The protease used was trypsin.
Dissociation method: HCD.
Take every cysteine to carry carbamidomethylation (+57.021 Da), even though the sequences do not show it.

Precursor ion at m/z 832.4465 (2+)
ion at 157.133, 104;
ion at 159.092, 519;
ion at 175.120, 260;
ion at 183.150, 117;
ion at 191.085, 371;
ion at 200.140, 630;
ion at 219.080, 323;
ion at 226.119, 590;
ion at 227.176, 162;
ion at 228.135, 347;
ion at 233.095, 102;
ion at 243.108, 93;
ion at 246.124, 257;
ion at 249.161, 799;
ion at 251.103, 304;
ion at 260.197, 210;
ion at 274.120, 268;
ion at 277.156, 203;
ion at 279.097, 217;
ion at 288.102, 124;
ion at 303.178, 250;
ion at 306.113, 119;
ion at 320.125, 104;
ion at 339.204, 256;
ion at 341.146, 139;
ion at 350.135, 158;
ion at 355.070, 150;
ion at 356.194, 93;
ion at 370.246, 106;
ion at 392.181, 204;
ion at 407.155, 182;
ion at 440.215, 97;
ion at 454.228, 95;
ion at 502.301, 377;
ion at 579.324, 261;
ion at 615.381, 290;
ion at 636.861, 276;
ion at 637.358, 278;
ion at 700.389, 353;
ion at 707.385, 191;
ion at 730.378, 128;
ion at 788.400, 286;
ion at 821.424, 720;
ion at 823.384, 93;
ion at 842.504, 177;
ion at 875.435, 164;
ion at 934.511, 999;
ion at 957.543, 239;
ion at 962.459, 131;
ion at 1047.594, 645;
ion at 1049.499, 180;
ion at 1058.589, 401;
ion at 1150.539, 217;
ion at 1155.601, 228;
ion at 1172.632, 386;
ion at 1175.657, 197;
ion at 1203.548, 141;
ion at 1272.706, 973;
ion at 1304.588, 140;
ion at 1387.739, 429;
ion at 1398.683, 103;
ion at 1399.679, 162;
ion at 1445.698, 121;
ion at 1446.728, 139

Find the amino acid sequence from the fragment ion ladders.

Precursor m/z 832.4465 at 2+ works out to 1662.878 Da neutral mass.

Beginning at water plus a proton (19.018), read the y ions from the C-terminus:
y1 175.120: +156.102 = R
y2 303.178: +128.058 = Q
y4 579.324: +276.146 = a gap that may be L/I + Y (this step gives no order)
y5 707.385: +128.061 = Q
y6 821.424: +114.039 = N
y7 934.511: +113.087 = L/I
y8 1047.594: +113.083 = L/I
y9 1175.657: +128.063 = Q
y10 1272.706: +97.049 = P
y11 1387.739: +115.033 = D
MH+ - last y ion: 276.15 = a gap that may be L/I + Y (this step gives no order)

The b ladder begins at 1.007 (a proton) and is read from the N-terminus:
b2 277.156: +276.149 = a gap that may be L/I + Y (this step gives no order)
b3 392.181: +115.025 = D
b? 730.378: +338.197 = a gap that this step does not resolve

What the steps support is [gap 276.149]DPQLLNQ[gap 276.146]QR; they leave the rest open. L stands for leucine or isoleucine, which have the same mass.

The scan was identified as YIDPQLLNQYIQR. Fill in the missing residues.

276.149: YI, 276.147 by calculation
276.146: YI, 276.147 by calculation
The peptide's calculated mass is 1662.873 Da.

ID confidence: firm
Ions assigned: 175.120 (y1), 303.178 (y2), 579.324 (y4), 707.385 (y5), 821.424 (y6), 934.511 (y7), 1047.594 (y8), 1175.657 (y9), 1272.706 (y10), 636.861 (y10^2+), 1387.739 (y11), 277.156 (b2), 392.181 (b3), 730.378 (b6), 249.161 (a2), 339.204 (internal PQL), 341.146 (internal DPQ), 356.194 (internal LNQ), 454.228 (internal IDPQ), 637.358 (y10^2+ M+1)